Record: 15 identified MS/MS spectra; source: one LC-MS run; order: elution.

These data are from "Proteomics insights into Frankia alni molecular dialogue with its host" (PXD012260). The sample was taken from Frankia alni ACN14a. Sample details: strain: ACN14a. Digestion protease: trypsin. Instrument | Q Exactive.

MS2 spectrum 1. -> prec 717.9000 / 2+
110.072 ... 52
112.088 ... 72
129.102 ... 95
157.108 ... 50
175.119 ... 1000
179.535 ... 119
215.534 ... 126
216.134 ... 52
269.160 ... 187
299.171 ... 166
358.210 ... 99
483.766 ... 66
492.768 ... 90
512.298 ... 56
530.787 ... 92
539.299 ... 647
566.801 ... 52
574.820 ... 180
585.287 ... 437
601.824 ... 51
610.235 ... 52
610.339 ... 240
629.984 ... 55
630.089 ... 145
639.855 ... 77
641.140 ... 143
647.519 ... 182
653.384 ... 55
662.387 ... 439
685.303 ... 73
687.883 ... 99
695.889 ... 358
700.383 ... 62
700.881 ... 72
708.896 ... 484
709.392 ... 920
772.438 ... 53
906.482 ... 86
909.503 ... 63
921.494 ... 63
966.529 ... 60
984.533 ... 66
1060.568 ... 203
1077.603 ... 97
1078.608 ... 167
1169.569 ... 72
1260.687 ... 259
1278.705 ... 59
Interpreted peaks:
175.119	y_1
772.438	y_7
909.503	y_8
1077.603	y_10
539.299	y_10(2+)
574.820	y_11(2+)
610.339	y_12(2+)
216.134	b_2
358.210	b_4
906.482	b_10
1260.687	b_13
157.108	y_1-H2O
512.298	y_4-NH3
653.384	y_6-H2O
1060.568	y_10-NH3
530.787	y_10-NH3(2+)
601.824	y_12-NH3(2+)
269.160	b_3-H2O
708.896	precursor-H2O(2+)
709.392	precursor-NH3(2+)
110.072	immonium H
112.088	immonium R-NH3
ID: SKAAPAHTAAPTRR (prob. 0.99)
Chemical formula: C60H103N23O18
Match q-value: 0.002

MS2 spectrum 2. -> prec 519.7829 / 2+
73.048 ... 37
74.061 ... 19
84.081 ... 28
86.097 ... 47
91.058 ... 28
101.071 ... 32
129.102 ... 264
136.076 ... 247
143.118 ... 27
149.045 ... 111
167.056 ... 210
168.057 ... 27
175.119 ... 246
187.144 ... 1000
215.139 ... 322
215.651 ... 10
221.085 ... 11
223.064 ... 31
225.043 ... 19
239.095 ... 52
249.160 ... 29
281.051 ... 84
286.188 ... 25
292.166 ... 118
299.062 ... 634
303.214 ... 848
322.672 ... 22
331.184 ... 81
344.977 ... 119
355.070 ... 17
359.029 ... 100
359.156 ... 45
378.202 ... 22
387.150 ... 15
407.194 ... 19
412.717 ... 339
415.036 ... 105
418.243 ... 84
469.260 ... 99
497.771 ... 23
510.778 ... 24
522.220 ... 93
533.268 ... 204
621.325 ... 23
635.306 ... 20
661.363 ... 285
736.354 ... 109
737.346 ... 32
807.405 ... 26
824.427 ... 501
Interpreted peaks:
175.119	y_1
303.214	y_2
418.243	y_3
533.268	y_4
661.363	y_5
331.184	y_5(2+)
824.427	y_6
412.717	y_6(2+)
469.260	y_7(2+)
215.139	b_2
378.202	b_3
621.325	b_5
736.354	b_6
286.188	y_2-NH3
322.672	y_5-NH3(2+)
807.405	y_6-NH3
74.061	a_1
187.144	a_2
510.778	precursor-H2O(2+)
292.166	internal-YK
359.156	internal-KDD
407.194	internal-YKD
522.220	internal-YKDD
84.081	immonium K-NH3
86.097	immonium L/I
136.076	immonium Y
ID: TLYKDDKR (prob. 0.99)
Chemical formula: C45H75N13O15
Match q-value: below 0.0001

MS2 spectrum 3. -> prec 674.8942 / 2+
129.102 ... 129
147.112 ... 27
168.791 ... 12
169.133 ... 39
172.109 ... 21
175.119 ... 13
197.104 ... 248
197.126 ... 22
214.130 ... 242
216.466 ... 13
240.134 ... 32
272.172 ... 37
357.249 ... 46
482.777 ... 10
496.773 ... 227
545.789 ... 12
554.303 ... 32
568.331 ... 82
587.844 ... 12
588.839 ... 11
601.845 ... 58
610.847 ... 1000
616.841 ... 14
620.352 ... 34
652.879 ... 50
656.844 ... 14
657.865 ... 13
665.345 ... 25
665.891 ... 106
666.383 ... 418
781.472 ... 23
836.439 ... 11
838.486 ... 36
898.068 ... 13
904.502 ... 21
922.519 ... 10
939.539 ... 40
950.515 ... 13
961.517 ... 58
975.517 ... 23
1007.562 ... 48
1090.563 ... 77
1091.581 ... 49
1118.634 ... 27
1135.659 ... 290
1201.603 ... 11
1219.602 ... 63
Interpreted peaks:
147.112	y_1
357.249	y_3
781.472	y_7
838.486	y_8
939.539	y_9
1135.659	y_11
214.130	b_2
568.331	b_6
836.439	b_9
496.773	b_10(2+)
601.845	b_12(2+)
129.102	y_1-H2O
922.519	y_9-NH3
1118.634	y_11-NH3
197.104	b_2-NH3
975.517	b_10-NH3
665.891	precursor-H2O(2+)
666.383	precursor-NH3(2+)
ID: GRPVTGPGNRPLK (prob. 0.99)
Chemical formula: C58H101N21O16
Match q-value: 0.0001
Probable second peptide in the scan: KEEGGNLGYKPR [z=2] - y_1 175.119, y_2 272.172, y_5 620.352, y_8 904.502, y_9 961.517, y_10 1090.563, y_11 1219.602

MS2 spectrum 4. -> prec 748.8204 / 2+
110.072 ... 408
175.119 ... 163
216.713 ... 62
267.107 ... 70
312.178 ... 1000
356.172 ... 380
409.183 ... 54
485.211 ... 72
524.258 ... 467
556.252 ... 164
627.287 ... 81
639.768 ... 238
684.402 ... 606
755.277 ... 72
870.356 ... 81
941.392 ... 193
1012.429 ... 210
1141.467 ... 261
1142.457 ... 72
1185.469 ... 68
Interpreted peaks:
175.119	y_1
312.178	y_2
524.258	y_4
870.356	y_7
941.392	y_8
1012.429	y_9
1141.467	y_10
639.768	y_11(2+)
356.172	b_3
485.211	b_4
556.252	b_5
627.287	b_6
1185.469	b_11
267.107	internal-HE
409.183	internal-AHEA
110.072	immonium H
ID: FAHEAAAC(cam)DPDHR (prob. 0.99)
Chemical formula: C62H89N21O21S
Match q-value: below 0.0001

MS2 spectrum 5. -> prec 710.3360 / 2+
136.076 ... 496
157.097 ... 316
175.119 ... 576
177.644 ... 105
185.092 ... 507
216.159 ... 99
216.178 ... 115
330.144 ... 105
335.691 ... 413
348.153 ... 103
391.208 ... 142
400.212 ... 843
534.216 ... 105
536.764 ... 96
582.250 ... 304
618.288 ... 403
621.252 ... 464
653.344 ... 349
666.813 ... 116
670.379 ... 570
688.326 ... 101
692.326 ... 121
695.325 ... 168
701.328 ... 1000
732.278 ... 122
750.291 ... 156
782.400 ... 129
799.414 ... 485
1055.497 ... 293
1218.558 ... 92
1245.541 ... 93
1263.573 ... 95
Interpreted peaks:
175.119	y_1
670.379	y_6
335.691	y_6(2+)
799.414	y_7
400.212	y_7(2+)
536.764	y_10(2+)
618.288	y_11(2+)
666.813	y_12(2+)
185.092	b_2
348.153	b_3
621.252	b_6
750.291	b_7
1245.541	b_12
653.344	y_6-NH3
782.400	y_7-NH3
391.208	y_7-H2O(2+)
1055.497	y_10-NH3
1218.558	y_11-NH3
330.144	b_3-H2O
732.278	b_7-H2O
157.097	a_2
701.328	precursor-H2O(2+)
534.216	internal-PYGTD
136.076	immonium Y
ID: SPYGTDEPGGQRR (prob. 0.99)
Chemical formula: C58H90N20O22
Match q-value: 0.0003

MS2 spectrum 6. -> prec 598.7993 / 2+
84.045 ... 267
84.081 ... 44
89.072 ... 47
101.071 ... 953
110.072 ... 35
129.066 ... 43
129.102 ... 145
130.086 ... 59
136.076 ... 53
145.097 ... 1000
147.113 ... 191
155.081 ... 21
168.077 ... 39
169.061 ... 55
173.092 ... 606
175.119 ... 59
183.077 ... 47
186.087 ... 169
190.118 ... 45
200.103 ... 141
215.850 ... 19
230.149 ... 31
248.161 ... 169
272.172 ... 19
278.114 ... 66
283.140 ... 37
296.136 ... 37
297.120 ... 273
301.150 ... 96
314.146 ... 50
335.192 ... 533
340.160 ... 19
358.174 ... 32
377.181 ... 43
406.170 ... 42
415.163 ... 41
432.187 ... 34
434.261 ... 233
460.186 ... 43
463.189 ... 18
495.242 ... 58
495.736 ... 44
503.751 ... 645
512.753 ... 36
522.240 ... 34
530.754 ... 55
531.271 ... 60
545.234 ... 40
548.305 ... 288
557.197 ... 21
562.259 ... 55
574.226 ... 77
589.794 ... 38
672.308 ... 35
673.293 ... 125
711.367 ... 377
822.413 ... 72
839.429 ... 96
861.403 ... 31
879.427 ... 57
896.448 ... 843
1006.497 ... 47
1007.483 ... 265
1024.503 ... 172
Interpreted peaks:
147.113	y_1
248.161	y_2
335.192	y_3
434.261	y_4
548.305	y_5
711.367	y_6
839.429	y_7
896.448	y_8
1024.503	y_9
512.753	y_9(2+)
173.092	b_2
301.150	b_3
358.174	b_4
129.102	y_1-H2O
130.086	y_1-NH3
230.149	y_2-H2O
879.427	y_8-NH3
1006.497	y_9-H2O
1007.483	y_9-NH3
503.751	y_9-H2O(2+)
155.081	b_2-H2O
283.140	b_3-H2O
340.160	b_4-H2O
145.097	a_2
589.794	precursor-H2O(2+)
186.087	internal-QG
200.103	internal-AQ
278.114	internal-YN
314.146	internal-QGQ
377.181	internal-YNV
406.170	internal-QYN
84.045	immonium Q-NH3
84.081	immonium K-NH3
101.071	immonium Q
136.076	immonium Y
ID: TAQGQYNVSTK (prob. 0.99)
Chemical formula: C50H81N15O19
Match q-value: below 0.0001

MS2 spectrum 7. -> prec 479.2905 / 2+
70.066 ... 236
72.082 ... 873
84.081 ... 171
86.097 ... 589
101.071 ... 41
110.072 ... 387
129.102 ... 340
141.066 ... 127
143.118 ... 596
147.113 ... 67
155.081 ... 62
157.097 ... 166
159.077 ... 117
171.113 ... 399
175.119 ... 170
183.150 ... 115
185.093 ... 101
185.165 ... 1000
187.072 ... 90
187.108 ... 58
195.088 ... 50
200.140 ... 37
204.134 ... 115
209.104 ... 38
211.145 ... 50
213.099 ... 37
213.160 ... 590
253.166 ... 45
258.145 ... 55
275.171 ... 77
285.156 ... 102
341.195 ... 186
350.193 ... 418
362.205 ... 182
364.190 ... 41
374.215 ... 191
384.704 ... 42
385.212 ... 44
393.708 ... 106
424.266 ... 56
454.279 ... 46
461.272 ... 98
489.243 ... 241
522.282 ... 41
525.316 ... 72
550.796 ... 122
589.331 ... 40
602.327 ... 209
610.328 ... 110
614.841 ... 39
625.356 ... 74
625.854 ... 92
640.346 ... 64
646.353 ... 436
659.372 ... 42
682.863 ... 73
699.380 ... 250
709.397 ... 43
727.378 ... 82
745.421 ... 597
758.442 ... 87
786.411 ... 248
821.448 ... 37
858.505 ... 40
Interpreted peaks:
147.113	y_1
275.171	y_3
362.205	y_4
461.272	y_5
589.331	y_6
646.353	y_7
745.421	y_8
858.505	y_9
213.160	b_2
129.102	y_1-H2O
200.140	y_2-H2O
258.145	y_3-NH3
185.165	a_2
157.097	internal-VG
187.108	internal-VS
285.156	internal-VGQ
72.082	immonium V
84.081	immonium K-NH3
86.097	immonium L/I
101.071	immonium Q
ID: VLVGQVSGAK (prob. 0.99)
Chemical formula: C42H76N12O13
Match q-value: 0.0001
Probable second peptide in the scan: AVSPLDAQR [z=2] - b_2 171.113, y_1 175.119, y_3 374.215, y_4 489.243, y_5 602.327, y_6 699.380, y_7 786.411

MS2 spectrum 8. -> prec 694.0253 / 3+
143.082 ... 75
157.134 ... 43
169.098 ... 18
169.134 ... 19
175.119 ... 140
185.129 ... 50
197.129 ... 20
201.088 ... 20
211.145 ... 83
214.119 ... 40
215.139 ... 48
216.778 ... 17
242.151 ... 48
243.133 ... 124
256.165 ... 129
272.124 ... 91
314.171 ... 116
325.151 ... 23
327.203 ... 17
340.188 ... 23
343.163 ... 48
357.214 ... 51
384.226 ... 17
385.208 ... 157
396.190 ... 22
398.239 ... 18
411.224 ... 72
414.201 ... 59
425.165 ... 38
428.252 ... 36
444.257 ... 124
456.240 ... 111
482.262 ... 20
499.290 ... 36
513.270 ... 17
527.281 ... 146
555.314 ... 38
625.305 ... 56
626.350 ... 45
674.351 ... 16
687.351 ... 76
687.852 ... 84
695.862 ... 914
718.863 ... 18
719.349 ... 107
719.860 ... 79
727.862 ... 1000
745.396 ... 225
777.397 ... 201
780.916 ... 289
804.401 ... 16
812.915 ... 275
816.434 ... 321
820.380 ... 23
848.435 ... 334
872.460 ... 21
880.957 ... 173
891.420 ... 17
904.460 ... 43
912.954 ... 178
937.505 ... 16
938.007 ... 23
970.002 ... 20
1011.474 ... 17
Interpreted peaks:
175.119	y_1
444.257	y_4
727.862	y_13(2+)
777.397	y_14(2+)
812.915	y_15(2+)
848.435	y_16(2+)
912.954	y_17(2+)
143.082	b_2
256.165	b_3
385.208	b_4
456.240	b_5
527.281	b_6
626.350	b_7
214.119	y_4-NH3(2+)
695.862	y_13-CH4SO(2+)
718.863	y_13-H2O(2+)
719.349	y_13-NH3(2+)
745.396	y_14-CH4SO(2+)
780.916	y_15-CH4SO(2+)
804.401	y_15-NH3(2+)
816.434	y_16-CH4SO(2+)
880.957	y_17-CH4SO(2+)
357.214	a_4
428.252	a_5
499.290	a_6
157.134	internal-AL-CO
169.134	internal-VP-CO
185.129	internal-AL
197.129	internal-VP
201.088	internal-EA
215.139	internal-LE-CO
242.151	internal-AAV
243.133	internal-LE
272.124	internal-EAA
314.171	internal-ALE
ID: AALEAAVPVGM(ox)TSHREPTAR (prob. 0.90)
Chemical formula: C87H146N28O29S
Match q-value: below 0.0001

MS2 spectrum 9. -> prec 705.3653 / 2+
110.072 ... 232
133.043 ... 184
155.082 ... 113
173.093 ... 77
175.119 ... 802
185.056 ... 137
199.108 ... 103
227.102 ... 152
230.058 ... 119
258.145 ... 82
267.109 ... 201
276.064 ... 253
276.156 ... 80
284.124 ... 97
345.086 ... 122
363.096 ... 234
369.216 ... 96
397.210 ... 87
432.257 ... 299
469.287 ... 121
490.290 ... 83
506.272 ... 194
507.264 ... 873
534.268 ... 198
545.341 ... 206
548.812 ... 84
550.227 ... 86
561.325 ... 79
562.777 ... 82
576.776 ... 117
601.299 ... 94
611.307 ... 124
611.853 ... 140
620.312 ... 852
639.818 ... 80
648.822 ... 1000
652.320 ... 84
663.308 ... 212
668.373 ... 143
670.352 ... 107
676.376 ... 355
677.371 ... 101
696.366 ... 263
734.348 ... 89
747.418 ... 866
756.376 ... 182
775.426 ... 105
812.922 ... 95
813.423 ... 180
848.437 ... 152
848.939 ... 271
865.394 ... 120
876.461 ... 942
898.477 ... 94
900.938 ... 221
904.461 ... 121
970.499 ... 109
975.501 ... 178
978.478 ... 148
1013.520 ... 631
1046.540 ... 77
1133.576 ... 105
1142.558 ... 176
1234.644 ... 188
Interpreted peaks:
175.119	y_1
432.257	y_4
545.341	y_5
676.376	y_6
747.418	y_7
876.461	y_8
1013.520	y_9
507.264	y_9(2+)
1142.558	y_10
620.312	y_11(2+)
648.822	y_12(2+)
397.210	b_4
534.268	b_5
663.308	b_6
734.348	b_7
865.394	b_8
978.478	b_9
562.777	y_10-H2O(2+)
611.307	y_11-H2O(2+)
639.818	y_12-H2O(2+)
369.216	a_4
506.272	a_5
155.082	internal-GP
199.108	internal-PE-CO
227.102	internal-PE
258.145	internal-GTV
267.109	internal-EH
284.124	internal-GPE
110.072	immonium H
ID: LGPEHEAMIGTVR (prob. 0.99)
Chemical formula: C60H100N18O19S
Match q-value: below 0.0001
Probable second peptide in the scan: C(cam)DSAAEVDATIEK [z=2] - b_2 276.064, y_2 276.156, b_3 363.096, y_4 490.290, y_5 561.325, y_8 904.461, y_9 975.501, y_10 1046.540, y_11 1133.576

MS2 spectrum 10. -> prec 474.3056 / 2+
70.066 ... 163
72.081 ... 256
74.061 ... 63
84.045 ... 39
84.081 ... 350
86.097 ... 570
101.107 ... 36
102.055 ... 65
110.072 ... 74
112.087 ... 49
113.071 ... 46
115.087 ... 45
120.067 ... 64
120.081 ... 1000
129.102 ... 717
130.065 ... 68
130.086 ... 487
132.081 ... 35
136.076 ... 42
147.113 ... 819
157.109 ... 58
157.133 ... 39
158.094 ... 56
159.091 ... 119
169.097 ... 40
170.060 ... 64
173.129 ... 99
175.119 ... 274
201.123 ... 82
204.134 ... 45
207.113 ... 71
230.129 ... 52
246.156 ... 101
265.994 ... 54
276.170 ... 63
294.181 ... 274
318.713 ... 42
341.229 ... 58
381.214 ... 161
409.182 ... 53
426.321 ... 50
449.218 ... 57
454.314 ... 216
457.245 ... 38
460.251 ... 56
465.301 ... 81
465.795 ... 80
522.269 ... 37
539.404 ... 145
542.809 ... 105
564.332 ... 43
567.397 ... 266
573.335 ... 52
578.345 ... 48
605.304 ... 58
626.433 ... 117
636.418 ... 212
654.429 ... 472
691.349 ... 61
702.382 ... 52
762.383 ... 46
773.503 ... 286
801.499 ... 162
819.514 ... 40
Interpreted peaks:
147.113	y_1
294.181	y_2
381.214	y_3
341.229	b_3
454.314	b_4
567.397	b_5
654.429	b_6
801.499	b_7
129.102	y_1-H2O
130.086	y_1-NH3
276.170	y_2-H2O
636.418	b_6-H2O
318.713	b_6-H2O(2+)
426.321	a_4
539.404	a_5
626.433	a_6
773.503	a_7
465.301	precursor-H2O(2+)
465.795	precursor-NH3(2+)
173.129	internal-LS-CO
201.123	internal-LS
84.081	immonium K-NH3
86.097	immonium L/I
101.107	immonium K
112.087	immonium R-NH3
120.081	immonium F
ID: RAILLSFK (prob. 0.99)
Chemical formula: C45H78N12O10
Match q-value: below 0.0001

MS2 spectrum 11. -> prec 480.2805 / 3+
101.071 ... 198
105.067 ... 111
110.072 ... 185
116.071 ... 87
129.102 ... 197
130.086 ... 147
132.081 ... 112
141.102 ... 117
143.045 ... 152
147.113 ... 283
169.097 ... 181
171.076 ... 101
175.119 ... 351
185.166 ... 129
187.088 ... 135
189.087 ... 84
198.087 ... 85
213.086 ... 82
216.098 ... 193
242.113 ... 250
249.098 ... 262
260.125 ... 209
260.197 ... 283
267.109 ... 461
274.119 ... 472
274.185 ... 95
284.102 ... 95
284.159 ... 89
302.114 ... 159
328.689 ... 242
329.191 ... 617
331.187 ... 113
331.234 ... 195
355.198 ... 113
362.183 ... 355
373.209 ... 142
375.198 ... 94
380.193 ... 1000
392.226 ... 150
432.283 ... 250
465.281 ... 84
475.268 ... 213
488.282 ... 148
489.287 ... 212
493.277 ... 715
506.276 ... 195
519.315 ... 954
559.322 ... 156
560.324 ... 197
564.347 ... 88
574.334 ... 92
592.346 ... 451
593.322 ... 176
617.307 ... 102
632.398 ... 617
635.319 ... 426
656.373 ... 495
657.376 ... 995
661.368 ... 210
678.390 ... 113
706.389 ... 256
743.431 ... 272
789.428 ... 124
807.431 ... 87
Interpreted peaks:
147.113	y_1
260.197	y_2
331.234	y_3
432.283	y_4
519.315	y_5
632.398	y_6
267.109	b_2
380.193	b_3
493.277	b_4
592.346	b_5
807.431	b_7
129.102	y_1-H2O
130.086	y_1-NH3
743.431	y_7-NH3
249.098	b_2-H2O
362.183	b_3-H2O
475.268	b_4-H2O
574.334	b_5-H2O
661.368	b_6-H2O
331.187	b_6-H2O(2+)
789.428	b_7-H2O
465.281	a_4
564.347	a_5
171.076	internal-ST-H2O
189.087	internal-ST
198.087	internal-SQ-H2O
216.098	internal-SQ
242.113	internal-STA-H2O
260.125	internal-STA
373.209	internal-LSTA
101.071	immonium Q
110.072	immonium H
ID: EHLLVSQLSTALK (prob. 0.99)
Chemical formula: C64H111N17O20
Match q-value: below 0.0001
Probable second peptide in the scan: DWPALAER [z=2] - y_1 175.119, b_2 302.114, y_3 375.198, y_4 488.282, y_5 559.322, y_6 656.373

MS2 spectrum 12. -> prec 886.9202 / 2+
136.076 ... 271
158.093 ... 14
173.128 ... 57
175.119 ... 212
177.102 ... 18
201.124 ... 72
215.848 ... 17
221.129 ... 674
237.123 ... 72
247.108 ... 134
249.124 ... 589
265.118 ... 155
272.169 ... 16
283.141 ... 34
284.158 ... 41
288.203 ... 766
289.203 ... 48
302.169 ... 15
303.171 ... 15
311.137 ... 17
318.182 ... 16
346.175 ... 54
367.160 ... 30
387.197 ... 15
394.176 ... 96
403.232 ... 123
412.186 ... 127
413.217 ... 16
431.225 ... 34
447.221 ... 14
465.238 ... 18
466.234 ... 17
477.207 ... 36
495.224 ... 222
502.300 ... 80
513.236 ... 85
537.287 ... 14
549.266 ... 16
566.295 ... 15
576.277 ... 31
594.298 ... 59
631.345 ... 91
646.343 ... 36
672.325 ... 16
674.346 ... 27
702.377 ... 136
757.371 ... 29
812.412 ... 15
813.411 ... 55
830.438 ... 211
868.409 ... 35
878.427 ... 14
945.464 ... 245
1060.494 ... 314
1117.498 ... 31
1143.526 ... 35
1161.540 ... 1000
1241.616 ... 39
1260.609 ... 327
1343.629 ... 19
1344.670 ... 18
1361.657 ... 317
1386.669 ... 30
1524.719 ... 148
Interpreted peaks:
175.119	y_1
288.203	y_2
403.232	y_3
502.300	y_4
631.345	y_5
702.377	y_6
830.438	y_7
945.464	y_8
1060.494	y_9
1161.540	y_10
1260.609	y_11
1361.657	y_12
1524.719	y_13
249.124	b_2
412.186	b_3
513.236	b_4
158.093	y_1-NH3
813.411	y_7-NH3
1143.526	y_10-H2O
672.325	y_12-H2O(2+)
394.176	b_3-H2O
495.224	b_4-H2O
594.298	b_5-H2O
221.129	a_2
173.128	internal-TV-CO
201.124	internal-TV
237.123	internal-YT-CO
247.108	internal-YT-H2O
265.118	internal-YT
302.169	internal-TVT
311.137	internal-FY
465.238	internal-YTVT
136.076	immonium Y
ID: TFYTVTDDQAEVDIR (prob. 0.99)
Chemical formula: C77H117N19O29
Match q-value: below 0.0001

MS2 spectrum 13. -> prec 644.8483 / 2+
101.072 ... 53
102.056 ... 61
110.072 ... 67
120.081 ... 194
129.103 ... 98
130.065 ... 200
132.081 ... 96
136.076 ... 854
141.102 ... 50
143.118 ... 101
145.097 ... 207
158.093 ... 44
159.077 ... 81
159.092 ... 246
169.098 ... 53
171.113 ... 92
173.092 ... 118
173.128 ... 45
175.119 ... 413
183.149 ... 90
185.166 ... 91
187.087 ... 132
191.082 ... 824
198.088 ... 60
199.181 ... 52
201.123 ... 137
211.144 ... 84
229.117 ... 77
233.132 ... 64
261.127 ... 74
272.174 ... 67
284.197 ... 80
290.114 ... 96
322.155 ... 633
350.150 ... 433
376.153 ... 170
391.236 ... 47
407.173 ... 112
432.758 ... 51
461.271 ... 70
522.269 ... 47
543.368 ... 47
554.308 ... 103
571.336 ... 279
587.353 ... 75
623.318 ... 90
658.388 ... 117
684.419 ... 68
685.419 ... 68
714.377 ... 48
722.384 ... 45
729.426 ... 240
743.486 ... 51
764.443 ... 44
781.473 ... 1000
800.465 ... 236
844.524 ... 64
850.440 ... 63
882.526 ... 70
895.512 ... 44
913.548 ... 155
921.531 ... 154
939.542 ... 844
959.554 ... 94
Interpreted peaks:
175.119	y_1
587.353	y_5
658.388	y_6
729.426	y_7
800.465	y_8
913.548	y_9
229.117	b_2
376.153	b_3
158.093	y_1-NH3
201.123	a_2
102.056	immonium E
ID: DLM(ox)LAAAVEALR (prob. 0.95)
Chemical formula: C55H97N15O18S
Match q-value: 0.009
Probable second peptide in the scan: YWGTPLPIWR [z=2] - b_2 350.150, b_3 407.173, y_4 571.336, y_5 684.419, y_6 781.473, y_7 882.526, y_8 939.542

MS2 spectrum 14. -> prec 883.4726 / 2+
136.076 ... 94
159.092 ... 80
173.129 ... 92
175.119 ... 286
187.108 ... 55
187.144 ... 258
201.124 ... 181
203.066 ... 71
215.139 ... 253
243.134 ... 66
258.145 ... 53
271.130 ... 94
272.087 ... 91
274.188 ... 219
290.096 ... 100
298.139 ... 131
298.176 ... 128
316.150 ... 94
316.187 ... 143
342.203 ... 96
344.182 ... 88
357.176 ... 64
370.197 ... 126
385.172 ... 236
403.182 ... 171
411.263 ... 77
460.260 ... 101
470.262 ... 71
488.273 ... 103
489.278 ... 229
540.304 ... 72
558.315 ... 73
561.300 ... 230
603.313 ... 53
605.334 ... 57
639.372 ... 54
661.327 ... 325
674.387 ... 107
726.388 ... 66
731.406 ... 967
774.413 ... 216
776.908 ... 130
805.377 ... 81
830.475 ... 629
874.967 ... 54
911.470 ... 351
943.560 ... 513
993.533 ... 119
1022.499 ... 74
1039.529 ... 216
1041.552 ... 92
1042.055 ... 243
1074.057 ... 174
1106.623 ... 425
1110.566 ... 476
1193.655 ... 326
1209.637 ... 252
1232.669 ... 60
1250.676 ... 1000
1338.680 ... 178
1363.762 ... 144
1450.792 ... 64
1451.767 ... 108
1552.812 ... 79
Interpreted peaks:
175.119	y_1
274.188	y_2
561.300	y_5
674.387	y_6
731.406	y_7
830.475	y_8
943.560	y_9
1106.623	y_10
1193.655	y_11
1250.676	y_12
1363.762	y_13
1450.792	y_14
201.124	b_2
316.150	b_3
403.182	b_4
1232.669	y_12-H2O
774.413	y_15-H2O(2+)
298.139	b_3-H2O
385.172	b_4-H2O
805.377	b_8-H2O
173.129	a_2
874.967	precursor-NH3(2+)
187.144	internal-LT-CO
203.066	internal-SD
215.139	internal-LT
258.145	internal-SLG
272.087	internal-SDS-H2O
290.096	internal-SDS
136.076	immonium Y
ID: LSDSLGSYLVGLTGEVR (prob. 0.99)
Chemical formula: C77H128N20O27
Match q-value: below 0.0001

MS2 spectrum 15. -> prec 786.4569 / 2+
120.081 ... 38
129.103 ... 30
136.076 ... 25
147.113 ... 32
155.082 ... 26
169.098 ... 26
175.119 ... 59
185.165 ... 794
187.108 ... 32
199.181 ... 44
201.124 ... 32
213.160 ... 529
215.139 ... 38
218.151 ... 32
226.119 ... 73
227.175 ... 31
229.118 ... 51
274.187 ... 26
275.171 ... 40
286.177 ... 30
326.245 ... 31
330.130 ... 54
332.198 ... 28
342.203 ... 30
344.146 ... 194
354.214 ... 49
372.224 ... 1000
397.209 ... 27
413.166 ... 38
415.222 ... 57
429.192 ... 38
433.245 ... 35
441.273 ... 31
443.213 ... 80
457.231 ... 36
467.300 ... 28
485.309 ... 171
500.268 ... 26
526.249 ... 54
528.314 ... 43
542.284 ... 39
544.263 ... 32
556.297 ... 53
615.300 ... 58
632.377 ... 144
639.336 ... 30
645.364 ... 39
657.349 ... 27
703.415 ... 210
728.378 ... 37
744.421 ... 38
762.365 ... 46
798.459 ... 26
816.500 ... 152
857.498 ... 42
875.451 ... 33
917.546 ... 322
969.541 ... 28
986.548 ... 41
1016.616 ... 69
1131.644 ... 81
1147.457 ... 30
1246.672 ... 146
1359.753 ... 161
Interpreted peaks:
147.113	y_1
218.151	y_2
275.171	y_3
372.224	y_4
485.309	y_5
632.377	y_6
703.415	y_7
816.500	y_8
917.546	y_9
1016.616	y_10
1131.644	y_11
1246.672	y_12
1359.753	y_13
213.160	b_2
326.245	b_3
441.273	b_4
556.297	b_5
129.103	y_1-H2O
201.124	y_2-NH3
354.214	y_4-H2O
185.165	a_2
155.082	internal-PG
199.181	internal-IL-CO
215.139	internal-TL
226.119	internal-PGA
227.175	internal-IL
229.118	internal-LD
286.177	internal-TLA
330.130	internal-DDV
332.198	internal-LAF
342.203	internal-ILD
344.146	internal-LDD
433.245	internal-TLAF
443.213	internal-LDDV
457.231	internal-ILDD
120.081	immonium F
ID: VILDDVTLAFLPGAK (prob. 0.99)
Chemical formula: C74H122N16O21
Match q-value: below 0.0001